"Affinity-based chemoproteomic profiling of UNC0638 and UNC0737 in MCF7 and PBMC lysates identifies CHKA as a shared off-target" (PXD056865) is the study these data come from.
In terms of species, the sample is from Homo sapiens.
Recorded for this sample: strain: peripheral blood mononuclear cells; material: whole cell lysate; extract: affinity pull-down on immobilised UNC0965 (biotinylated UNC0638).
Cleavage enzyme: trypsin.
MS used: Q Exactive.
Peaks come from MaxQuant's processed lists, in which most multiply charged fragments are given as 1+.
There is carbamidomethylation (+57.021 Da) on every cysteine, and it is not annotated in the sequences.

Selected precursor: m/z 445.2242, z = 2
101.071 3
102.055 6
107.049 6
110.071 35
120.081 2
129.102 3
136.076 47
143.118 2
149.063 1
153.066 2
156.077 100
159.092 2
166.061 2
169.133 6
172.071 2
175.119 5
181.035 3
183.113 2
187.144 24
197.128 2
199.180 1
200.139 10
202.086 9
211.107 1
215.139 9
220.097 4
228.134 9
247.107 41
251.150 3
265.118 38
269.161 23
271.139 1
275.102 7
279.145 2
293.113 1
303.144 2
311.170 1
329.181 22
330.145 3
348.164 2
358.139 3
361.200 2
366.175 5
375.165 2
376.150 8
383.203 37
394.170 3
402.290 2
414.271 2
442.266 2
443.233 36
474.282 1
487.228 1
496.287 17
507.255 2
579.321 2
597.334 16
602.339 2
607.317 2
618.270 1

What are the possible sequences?
1) EYTINIH (prob. 99%)

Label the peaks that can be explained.
a1 at 102.055 | immonium H at 110.071 | immonium Y at 136.076 | y1 at 156.077 | int TI-CO at 187.144 | int TI-H2O at 197.128 | int IN-CO at 200.139 | int TI at 215.139 | int IN at 228.134 | y2-H2O at 251.150 | a2 at 265.118 | y2 at 269.161 | b2-H2O at 275.102 | b2 at 293.113 | int TIN-H2O at 311.170 | int TIN at 329.181 | y3-NH3 at 366.175 | b3-H2O at 376.150 | y3 at 383.203 | int TINI at 442.266 | y4 at 496.287 | y5-H2O at 579.321 | y5 at 597.334

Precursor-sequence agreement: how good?
m/z (calc) = 445.2243; error = -0.3 ppm.

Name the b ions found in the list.
b2.

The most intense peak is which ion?
The ion y1 gives the peak at m/z 156.077; it corresponds to the last residue (H), charge 1+.